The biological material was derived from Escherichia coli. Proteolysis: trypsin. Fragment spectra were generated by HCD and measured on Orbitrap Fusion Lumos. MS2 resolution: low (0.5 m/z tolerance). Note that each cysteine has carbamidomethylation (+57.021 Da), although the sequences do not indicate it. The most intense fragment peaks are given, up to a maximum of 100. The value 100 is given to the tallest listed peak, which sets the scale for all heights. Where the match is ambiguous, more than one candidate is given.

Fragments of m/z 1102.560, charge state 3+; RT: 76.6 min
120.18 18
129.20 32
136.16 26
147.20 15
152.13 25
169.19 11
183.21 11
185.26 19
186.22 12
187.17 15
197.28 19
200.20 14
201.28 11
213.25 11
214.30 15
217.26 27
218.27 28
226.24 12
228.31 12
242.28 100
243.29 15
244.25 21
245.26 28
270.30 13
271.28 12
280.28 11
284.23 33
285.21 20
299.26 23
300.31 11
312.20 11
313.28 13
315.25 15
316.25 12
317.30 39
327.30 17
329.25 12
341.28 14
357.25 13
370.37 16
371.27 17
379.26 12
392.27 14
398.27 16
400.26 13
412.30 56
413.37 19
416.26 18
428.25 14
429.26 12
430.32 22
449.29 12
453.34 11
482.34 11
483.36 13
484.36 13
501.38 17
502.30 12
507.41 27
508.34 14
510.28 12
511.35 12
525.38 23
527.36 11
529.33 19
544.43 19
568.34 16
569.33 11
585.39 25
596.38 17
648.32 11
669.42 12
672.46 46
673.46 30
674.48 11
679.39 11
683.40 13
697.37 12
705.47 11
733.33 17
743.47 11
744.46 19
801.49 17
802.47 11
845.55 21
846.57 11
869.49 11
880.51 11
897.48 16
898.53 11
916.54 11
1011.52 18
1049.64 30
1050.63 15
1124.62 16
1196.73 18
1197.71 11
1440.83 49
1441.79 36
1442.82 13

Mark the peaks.
120.18  F immonium
129.20  b_2 or y_1-H2O
136.16  Y immonium
147.20  y_1
200.20  y_2-H2O
214.30  a_3
218.27  y_2
242.28  b_3
299.26  y_3-H2O
313.28  a_4
317.30  y_3
341.28  b_4
398.27  b_5
412.30  y_4-H2O
430.32  y_4
501.38  a_6
511.35  b_6-H2O
525.38  y_10++
527.36  y_5-NH3
529.33  b_6
544.43  y_5
669.42  b_8-H2O
672.46  y_18+++ or y_12++
673.46  y_6
674.48  y_6 isotope
744.46  y_7
845.55  y_8
846.57  y_8 isotope
1049.64  y_10
1050.63  y_10 isotope
1196.73  y_11
1197.71  y_11 isotope
1440.83  y_13
1441.79  y_13 isotope

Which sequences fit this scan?
GAIVGMTGYGESAPADKLFPFFGFTAENIVAK
Confidence in the match: almost certain, 99%

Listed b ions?
b3, b4, b5 and b6.